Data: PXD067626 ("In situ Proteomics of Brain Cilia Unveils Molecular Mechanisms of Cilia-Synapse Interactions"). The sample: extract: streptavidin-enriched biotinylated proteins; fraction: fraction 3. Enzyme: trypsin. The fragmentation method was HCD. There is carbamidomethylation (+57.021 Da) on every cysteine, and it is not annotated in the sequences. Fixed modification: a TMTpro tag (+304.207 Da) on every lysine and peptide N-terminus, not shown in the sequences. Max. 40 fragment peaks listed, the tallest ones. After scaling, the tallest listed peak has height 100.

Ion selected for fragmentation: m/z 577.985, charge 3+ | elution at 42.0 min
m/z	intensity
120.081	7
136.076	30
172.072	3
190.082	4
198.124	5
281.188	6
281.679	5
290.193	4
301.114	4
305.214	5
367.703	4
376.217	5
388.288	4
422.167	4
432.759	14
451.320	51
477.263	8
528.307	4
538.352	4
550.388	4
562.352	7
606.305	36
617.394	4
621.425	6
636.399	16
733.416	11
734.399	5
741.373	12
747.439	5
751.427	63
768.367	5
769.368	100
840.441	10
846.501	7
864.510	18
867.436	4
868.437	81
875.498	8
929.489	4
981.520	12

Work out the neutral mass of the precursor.
The m/z less the proton mass (1.00728), all multiplied by 3, is 1730.933 Da.

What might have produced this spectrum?
GDEYVIN(+0.98)GQK
Conf.: high

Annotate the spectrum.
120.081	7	?
136.076	30	imm Y
172.072	3	?
190.082	4	?
198.124	5	?
281.188	6	?
281.679	5	y2-NH3++
290.193	4	y2++
301.114	4	int. N(+0.98)GQ
305.214	5	cleaved tag
367.703	4	y4-NH3++
376.217	5	y4++
388.288	4	?
422.167	4	?
432.759	14	y5++
451.320	51	y1
477.263	8	b2
528.307	4	?
538.352	4	?
550.388	4	?
562.352	7	y2-NH3
606.305	36	b3
617.394	4	?
621.425	6	?
636.399	16	y3
733.416	11	y4-H2O
734.399	5	y4-NH3
741.373	12	a4
747.439	5	?
751.427	63	y4
768.367	5	?
769.368	100	b4
840.441	10	a5
846.501	7	?
864.510	18	y5
867.436	4	?
868.437	81	b5
875.498	8	?
929.489	4	?
981.520	12	b6

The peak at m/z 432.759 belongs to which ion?
m/z 432.759 is y5++: the last 5 residues (INGQK), charge 2+.

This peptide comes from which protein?
Medium-chain specific acyl-CoA dehydrogenase, mitochondrial (Acadm, P45952), residues 180 to 189.

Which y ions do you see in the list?
y1, y2, y3, y4 and y5.